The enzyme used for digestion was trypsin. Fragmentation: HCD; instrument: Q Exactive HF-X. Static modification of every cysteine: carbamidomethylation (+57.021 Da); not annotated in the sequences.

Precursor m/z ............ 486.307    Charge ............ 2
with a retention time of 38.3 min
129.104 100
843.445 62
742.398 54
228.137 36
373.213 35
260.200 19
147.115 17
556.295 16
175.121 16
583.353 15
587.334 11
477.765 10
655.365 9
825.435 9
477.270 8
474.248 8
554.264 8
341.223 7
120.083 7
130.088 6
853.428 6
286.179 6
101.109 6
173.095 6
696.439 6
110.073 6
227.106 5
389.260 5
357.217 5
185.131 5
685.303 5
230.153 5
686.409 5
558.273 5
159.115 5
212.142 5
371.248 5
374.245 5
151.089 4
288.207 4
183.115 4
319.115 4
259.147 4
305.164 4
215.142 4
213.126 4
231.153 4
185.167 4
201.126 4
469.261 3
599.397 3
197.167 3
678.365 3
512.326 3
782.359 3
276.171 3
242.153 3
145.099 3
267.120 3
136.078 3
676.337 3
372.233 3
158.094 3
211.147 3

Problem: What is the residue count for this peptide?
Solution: 8 residues long.

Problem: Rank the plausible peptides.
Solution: KFIPIPEK
Estimated confidence: 0.98

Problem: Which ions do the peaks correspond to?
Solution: 101.109 a1, 120.083 Imm-F, 129.104 y1-H2O, 130.088 y1-NH3, 147.115 y1, 259.147 b2-NH3, 276.171 b2, 371.248 b3-H2O, 372.233 b3-NH3, 373.213 y3, 389.260 b3, 583.353 y5, 599.397 b5, 696.439 y6
Likely co-fragmented peptide: KTSVSFFR (2+), giving 175.121 y1, 230.153 b2, 469.261 y3, 556.295 y4, 655.365 y5, 742.398 y6, 843.445 y7